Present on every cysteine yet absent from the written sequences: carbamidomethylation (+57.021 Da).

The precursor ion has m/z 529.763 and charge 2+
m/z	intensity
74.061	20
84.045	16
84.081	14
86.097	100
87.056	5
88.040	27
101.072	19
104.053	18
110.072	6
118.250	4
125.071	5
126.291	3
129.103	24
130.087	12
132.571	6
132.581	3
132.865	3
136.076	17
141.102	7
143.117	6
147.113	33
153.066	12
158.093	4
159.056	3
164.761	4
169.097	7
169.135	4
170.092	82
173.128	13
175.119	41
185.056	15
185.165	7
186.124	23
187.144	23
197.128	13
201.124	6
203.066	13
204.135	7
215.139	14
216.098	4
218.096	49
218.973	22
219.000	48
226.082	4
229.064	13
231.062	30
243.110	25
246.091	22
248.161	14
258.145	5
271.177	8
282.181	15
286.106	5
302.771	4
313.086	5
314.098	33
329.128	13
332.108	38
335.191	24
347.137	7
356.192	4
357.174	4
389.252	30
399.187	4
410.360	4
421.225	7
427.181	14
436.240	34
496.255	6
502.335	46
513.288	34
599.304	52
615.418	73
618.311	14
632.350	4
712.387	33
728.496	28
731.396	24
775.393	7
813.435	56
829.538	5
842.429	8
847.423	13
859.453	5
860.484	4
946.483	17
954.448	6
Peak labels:
m/z 147.113: y1
m/z 248.161: y2
m/z 335.191: y3
m/z 436.240: y4
m/z 599.304: y5
m/z 712.387: y6
m/z 813.435: y7
m/z 246.091: b2
m/z 347.137: b3
m/z 129.103: y1-H2O
m/z 130.087: y1-NH3
m/z 229.064: b2-NH3
m/z 329.128: b3-H2O
m/z 87.056: a1
m/z 218.096: a2
m/z 74.061: T immonium
m/z 84.081: K-NH3 immonium
m/z 86.097: L/I immonium
m/z 104.053: M immonium
m/z 136.076: Y immonium
Shortlist:
* NMTLYTSTK: very high
Modifications: none | Molecular formula: C45H75N11O16S | Calculated monoisotopic mass: 1057.5114 Da | Bonds covered: 7 of 8 | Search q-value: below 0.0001 | Protein's organism: Drosophila melanogaster | Measured neutral mass: 1057.511 Da | Order taken from the database: N1-M2
Probable co-eluting peptide: LSQLDQVEK/2 at m/z 530.29, with b2 201.124, y5 618.311, y6 731.396, y7 859.453, y8 946.483

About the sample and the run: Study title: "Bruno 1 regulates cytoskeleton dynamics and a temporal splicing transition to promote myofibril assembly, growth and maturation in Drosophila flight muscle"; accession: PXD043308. Organism(s): Drosophila melanogaster. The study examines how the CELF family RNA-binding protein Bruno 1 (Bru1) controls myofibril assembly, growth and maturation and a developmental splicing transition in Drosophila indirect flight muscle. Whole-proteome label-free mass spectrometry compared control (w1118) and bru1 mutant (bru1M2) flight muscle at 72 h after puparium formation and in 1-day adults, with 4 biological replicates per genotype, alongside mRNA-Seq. Experimental condition: material: flight muscle. Protein digestion was performed with trypsin. The spectra come from Q Exactive HF, and fragmentation was by HCD.